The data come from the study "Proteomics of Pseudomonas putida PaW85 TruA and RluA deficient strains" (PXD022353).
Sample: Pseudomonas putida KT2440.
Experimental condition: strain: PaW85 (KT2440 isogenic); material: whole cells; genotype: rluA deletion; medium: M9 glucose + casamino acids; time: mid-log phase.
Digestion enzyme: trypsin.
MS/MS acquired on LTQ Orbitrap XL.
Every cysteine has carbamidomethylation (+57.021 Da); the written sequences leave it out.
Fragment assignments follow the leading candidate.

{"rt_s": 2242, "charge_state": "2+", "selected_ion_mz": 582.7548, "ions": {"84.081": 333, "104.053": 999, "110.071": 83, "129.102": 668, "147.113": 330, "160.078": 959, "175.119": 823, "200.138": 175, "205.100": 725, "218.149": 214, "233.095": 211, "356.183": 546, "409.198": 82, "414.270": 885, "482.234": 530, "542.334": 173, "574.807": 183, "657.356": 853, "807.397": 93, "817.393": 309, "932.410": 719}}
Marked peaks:
m/z 147.113: y1
m/z 218.149: y2
m/z 414.270: y4
m/z 542.334: y6
m/z 657.356: y7
m/z 817.393: y8
m/z 409.198: y8++
m/z 932.410: y9
m/z 233.095: b2
m/z 129.102: y1-H2O
m/z 200.138: y2-H2O
m/z 205.100: a2
m/z 84.081: immonium K-NH3
m/z 104.053: immonium M
Call: MTDCN(deam)GAPVAK 99%
Modifications: deamidation on N5
Chemical formula: C46H77N13O18S2
Error: -0.0 ppm
Explained intensity: 67%
Bond coverage: 7 of 10
From protein: Nicotinate phosphoribosyltransferase (pncB, Q88DF7)
Location: 362-372
Organism: Pseudomonas putida
Order not shown by the fragments: M1-T2, G6-A7, P8-V9